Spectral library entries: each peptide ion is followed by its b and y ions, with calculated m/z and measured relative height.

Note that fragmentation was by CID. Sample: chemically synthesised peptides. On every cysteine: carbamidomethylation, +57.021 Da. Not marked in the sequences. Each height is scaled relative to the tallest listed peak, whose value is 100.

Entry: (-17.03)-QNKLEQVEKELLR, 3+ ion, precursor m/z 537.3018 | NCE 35
175.119 10 y1
201.147 1 y3 2+
226.082 9 b2
288.203 13 y2
329.716 22 y5 2+
354.177 7 b3
362.685 4 b6 2+
394.237 9 y6 2+
401.287 28 y3
412.219 3 b7 2+
443.771 13 y7 2+
467.261 28 b4
507.801 33 y8 2+
530.330 70 y4
572.322 55 y9 2+
596.304 22 b5
605.309 11 b10 2+
628.864 100 y10 2+
658.425 54 y5
661.851 30 b11 2+
692.912 15 y11 2+
718.393 3 b12 2+
724.362 23 b6
787.467 37 y6
823.431 15 b7
886.536 10 y7
952.473 12 b8
1014.594 1 y8
1080.568 1 b9

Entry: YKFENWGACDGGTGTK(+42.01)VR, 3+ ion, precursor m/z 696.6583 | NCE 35
273.174 2 y4 2+
274.187 9 y2
284.642 2 b4 2+
292.166 17 b2
301.685 4 y5 2+
352.208 6 y6 2+
380.719 1 y7 2+
409.230 2 y8 2+
439.234 4 b3
444.293 21 y3
466.743 3 y9 2+
498.732 3 b8 2+
545.341 25 y4
546.759 20 y10 2+
568.277 20 b4
578.748 12 b9 2+
582.277 6 y11 2+
602.362 100 y5
610.788 32 y12 2+
636.261 53 b10 2+
664.772 16 b11 2+
682.320 21 b5
703.410 21 y6
743.806 26 b13 2+
760.431 37 y7
772.317 9 b14 2+
817.453 31 y8
822.841 5 b15 2+
825.370 3 y15 2+
868.399 42 b6
898.905 35 y16 2+
907.894 10 b16 2+
925.420 9 b7
932.480 25 y9
957.428 10 b17 2+
962.952 1 y17 2+
996.457 33 b8
1092.510 6 y10
1156.488 7 b9
1163.547 1 y11
1220.569 3 y12
1271.515 12 b10
1328.536 4 b11
1385.558 3 b12
1486.606 1 b13

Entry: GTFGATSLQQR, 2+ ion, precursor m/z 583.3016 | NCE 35
175.119 2 y1
303.178 26 y2
363.166 7 b4
431.236 60 y3
434.203 26 b5
504.267 98 y9 2+
535.251 21 b6
544.320 42 y4
622.283 7 b7
631.352 77 y5
732.400 100 y6
735.367 16 b8
803.437 21 y7
860.458 40 y8
863.426 14 b9
991.484 9 b10
1007.527 2 y9

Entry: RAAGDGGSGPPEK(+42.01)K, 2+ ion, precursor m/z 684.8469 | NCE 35
228.146 1 b2
299.183 7 b3
317.218 41 y2
356.204 4 b4
413.694 1 b10 2+
446.261 2 y3
471.231 100 b5
507.249 1 y10 2+
526.741 1 b12 2+
528.253 3 b6
543.314 13 y4
585.274 7 b7
611.794 10 b13 2+
640.366 32 y5
672.306 16 b8
697.388 12 y6
729.327 47 b9
784.420 5 y7
826.380 17 b10
841.441 3 y8
898.463 95 y9
923.433 3 b11
1013.490 2 y10
1052.476 77 b12
1070.511 16 y11
1141.548 3 y12
1212.585 4 y13
1222.581 31 b13